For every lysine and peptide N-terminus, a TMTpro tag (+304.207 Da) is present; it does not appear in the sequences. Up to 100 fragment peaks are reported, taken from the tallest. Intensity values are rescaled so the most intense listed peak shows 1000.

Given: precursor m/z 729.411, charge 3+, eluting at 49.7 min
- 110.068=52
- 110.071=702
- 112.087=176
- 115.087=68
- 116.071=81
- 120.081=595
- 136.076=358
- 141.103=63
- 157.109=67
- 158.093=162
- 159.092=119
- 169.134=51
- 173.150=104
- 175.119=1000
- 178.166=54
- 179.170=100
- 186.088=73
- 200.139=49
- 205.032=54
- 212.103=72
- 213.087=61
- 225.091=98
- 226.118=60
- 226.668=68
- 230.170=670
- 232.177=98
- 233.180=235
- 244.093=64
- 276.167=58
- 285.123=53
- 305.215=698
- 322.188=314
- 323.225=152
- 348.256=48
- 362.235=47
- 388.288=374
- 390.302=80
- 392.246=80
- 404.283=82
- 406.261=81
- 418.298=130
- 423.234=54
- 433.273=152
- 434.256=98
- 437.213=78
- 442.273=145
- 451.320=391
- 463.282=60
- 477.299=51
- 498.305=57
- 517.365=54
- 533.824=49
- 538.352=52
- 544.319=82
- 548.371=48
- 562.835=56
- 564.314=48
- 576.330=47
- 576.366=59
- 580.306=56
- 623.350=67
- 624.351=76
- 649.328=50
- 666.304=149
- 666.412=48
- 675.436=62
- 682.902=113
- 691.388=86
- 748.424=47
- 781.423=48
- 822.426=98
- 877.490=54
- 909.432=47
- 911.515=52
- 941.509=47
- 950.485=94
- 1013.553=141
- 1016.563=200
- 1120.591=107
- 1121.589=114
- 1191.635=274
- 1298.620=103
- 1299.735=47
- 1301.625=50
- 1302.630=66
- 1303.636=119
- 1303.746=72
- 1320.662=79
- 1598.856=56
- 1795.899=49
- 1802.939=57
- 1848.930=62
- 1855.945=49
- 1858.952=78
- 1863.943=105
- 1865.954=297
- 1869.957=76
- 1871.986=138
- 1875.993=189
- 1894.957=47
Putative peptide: EKEAGLQMFGQLAR 99%
Mods: only the fixed ones
Chemical formula: C84[13C]14H162N22[15N]4O27S
Explained intensity: 33%
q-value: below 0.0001
From protein: Ubiquitin conjugation factor E4 A (UBE4A, Q14139)
Location: 831-844
Protein's organism: Homo sapiens
Order not fixed by the main ion series: G5-L6, G10-A13
Marked peaks:
112.087 imm R-NH3
120.081 imm F
157.109 y1-H2O
158.093 y1-NH3
175.119 y1
305.215 whole tag
406.261 a1
434.256 b1
498.305 b3++
533.824 b4++
544.319 y5
682.902 b7++
691.388 y6
748.424 b8++
822.426 y7
950.485 y8
1120.591 y10
1121.589 y10 isotope
1191.635 y11
1303.636 y12-NH3
1320.662 y12

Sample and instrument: The material is from Homo sapiens. The sample: strain: LNCaP; material: nuclear lysate. Digest: trypsin. Precursors were fragmented using HCD; instrument: Orbitrap Exploris 480.